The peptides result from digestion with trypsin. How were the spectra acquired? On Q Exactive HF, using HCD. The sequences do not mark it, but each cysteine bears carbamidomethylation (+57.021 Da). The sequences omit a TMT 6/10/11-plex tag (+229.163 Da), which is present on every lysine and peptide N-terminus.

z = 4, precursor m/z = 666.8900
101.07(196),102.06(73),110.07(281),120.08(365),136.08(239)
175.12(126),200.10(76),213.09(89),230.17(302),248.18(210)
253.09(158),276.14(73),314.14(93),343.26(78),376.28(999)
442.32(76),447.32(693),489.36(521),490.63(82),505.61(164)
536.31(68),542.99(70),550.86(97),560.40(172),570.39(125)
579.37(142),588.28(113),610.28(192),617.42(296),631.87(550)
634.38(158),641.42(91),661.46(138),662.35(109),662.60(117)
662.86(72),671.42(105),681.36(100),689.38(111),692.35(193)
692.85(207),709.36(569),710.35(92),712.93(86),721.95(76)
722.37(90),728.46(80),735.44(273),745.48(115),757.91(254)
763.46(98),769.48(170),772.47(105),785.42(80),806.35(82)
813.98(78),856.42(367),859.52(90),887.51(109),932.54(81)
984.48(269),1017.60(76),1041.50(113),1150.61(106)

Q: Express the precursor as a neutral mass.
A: First m/z − 1.00728, then × 4: 2663.531 Da.

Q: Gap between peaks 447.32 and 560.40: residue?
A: The two peaks differ by 113.08; this matches leucine or isoleucine (L/I), residue mass 113.08.

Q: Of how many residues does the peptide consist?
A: Residue count: 19.

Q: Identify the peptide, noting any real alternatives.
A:
1. KEITGIGPSTTTETETIAK, probability 99%

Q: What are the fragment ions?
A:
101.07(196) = unknown,102.06(73) = Imm-E,110.07(281) = unknown,120.08(365) = unknown,136.08(239) = unknown
175.12(126) = unknown,200.10(76) = unknown,213.09(89) = unknown,230.17(302) = intact tag,248.18(210) = unknown
253.09(158) = unknown,276.14(73) = unknown,314.14(93) = unknown,343.26(78) = unknown,376.28(999) = y1+
442.32(76) = unknown,447.32(693) = y2+,489.36(521) = unknown,490.63(82) = unknown,505.61(164) = unknown
536.31(68) = unknown,542.99(70) = unknown,550.86(97) = b6++,560.40(172) = y3+,570.39(125) = unknown
579.37(142) = b7++,588.28(113) = unknown,610.28(192) = unknown,617.42(296) = unknown,631.87(550) = unknown
634.38(158) = unknown,641.42(91) = unknown,661.46(138) = y4+,662.35(109) = unknown,662.60(117) = unknown
662.86(72) = unknown,671.42(105) = b9++,681.36(100) = unknown,689.38(111) = unknown,692.35(193) = unknown
692.85(207) = unknown,709.36(569) = unknown,710.35(92) = unknown,712.93(86) = b10-H2O++,721.95(76) = b10++
722.37(90) = unknown,728.46(80) = unknown,735.44(273) = unknown,745.48(115) = unknown,757.91(254) = unknown
763.46(98) = b11-H2O++,769.48(170) = unknown,772.47(105) = b11++,785.42(80) = unknown,806.35(82) = unknown
813.98(78) = b12-H2O++,856.42(367) = unknown,859.52(90) = unknown,887.51(109) = b13++,932.54(81) = unknown
984.48(269) = unknown,1017.60(76) = unknown,1041.50(113) = unknown,1150.61(106) = unknown
Apparently also in the isolation window: YGCVFQGTNQQIK [z=3] - y2+ 489.36, y3+ 617.42, b4+ 709.36, y4+ 745.48, b5+ 856.42, y5+ 859.52, b6+ 984.48, y7+ 1017.60, b7+ 1041.50